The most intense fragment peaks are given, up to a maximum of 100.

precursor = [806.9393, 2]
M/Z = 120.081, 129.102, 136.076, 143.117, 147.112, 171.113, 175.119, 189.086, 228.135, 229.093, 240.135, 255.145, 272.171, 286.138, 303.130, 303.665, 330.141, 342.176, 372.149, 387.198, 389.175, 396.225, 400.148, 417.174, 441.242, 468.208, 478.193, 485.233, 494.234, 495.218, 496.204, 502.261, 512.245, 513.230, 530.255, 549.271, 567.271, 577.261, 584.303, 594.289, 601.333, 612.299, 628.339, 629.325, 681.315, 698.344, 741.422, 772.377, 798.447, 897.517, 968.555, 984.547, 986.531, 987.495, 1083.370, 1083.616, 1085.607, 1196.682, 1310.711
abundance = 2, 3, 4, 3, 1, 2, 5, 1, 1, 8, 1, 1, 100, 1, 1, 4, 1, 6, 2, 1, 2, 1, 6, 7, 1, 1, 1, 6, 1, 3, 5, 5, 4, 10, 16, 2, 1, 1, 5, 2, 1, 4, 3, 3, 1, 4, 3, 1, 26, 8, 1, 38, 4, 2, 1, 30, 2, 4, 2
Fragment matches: y1 +R at 175.119 | y2 +P at 272.171 | y3 +D at 387.198 | y5 +QL at 628.339 | y6 +L at 741.422 | y7 +G at 798.447 | y8 +V at 897.517 | y9 +S at 984.547 | y10 +V at 1083.616 | y11 +L at 1196.682 | b2 +ST at 189.086 | b3 +N at 303.130 | b4 +N at 417.174 | b5 +L at 530.255 | b6 +V at 629.325 | y2-NH3 at 255.145 | b4-NH3 at 400.148 | b5-H2O at 512.245 | b5-NH3 at 513.230 | b6-NH3 at 612.299 | b7-H2O at 698.344 | a4 at 389.175 | a5 at 502.261 | a6 at 601.333 | internal GL-CO at 143.117 | internal GL at 171.113 | internal NL at 228.135 | internal NN at 229.093 | internal TNN at 330.141 | internal NNL at 342.176 | internal NNLV at 441.242
Peptide: STNNLVSVGLQLDPR [99%]
Formula: C68H117N21O24
Calculated monoisotopic mass: 1611.8580 Da
Explained intensity: 83%
Cleavages seen: 12 of 14
Measured neutral mass: 1611.864 Da
Order not fixed by the main ion series: S1-T2, Q11-L12

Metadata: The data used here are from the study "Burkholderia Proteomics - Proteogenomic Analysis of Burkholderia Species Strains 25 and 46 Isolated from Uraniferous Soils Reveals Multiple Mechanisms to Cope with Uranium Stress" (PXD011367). Source organism: Burkholderia sp. H5.7(2011). Enzyme: trypsin. Acquired on Q Exactive.